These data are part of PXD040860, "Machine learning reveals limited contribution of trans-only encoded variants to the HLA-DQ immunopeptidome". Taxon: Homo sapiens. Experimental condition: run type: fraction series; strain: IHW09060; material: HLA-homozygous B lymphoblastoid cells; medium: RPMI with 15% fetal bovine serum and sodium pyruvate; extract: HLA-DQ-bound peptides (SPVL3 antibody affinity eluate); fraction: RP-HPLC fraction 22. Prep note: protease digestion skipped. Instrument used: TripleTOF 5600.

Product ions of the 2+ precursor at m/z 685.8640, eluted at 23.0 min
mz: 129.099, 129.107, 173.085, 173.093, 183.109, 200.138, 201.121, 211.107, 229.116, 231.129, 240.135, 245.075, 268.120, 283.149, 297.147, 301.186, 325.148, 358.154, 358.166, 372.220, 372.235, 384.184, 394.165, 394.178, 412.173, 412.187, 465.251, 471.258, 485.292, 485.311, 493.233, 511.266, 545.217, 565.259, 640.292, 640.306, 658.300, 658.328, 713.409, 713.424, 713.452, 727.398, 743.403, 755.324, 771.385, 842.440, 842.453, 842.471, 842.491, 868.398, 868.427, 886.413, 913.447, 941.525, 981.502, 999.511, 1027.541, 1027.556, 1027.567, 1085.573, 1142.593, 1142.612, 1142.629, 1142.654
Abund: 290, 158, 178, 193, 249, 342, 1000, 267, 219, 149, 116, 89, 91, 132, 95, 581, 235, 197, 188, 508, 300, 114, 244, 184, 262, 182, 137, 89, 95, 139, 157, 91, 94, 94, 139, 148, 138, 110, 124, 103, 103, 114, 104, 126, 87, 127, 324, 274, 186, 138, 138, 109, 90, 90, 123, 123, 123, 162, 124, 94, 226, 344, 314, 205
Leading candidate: EVGGSVEDLIAKGP
Probability: 0.99
Modified residues: none; Elemental formula: C59H99N15O22; Mass error: +3.3 ppm; Bond coverage: 9 of 13; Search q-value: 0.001; Source protein: Cathepsin D (CTSD, P07339); Location: 38-51; Precursor neutral mass: 1369.713 Da; Residues whose order the peaks leave open: E1-V2, G4-S5, D8-L9, G13-P14
Fragment annotation:
173.09	y2
301.19	y3
372.22	y4
485.31	y5
713.42	y7
842.45	y8
941.53	y9
471.26	y9^2
1085.57	y11
1142.61	y12
229.12	b2
658.30	b7
886.41	b9
999.51	b10
211.11	b2-H2O
268.12	b3-H2O
325.15	b4-H2O
412.19	b5-H2O
511.27	b6-H2O
640.29	b7-H2O
755.32	b8-H2O
868.40	b9-H2O
981.50	b10-H2O
201.12	a2
200.14	int AK
245.08	int ED
358.15	int EDL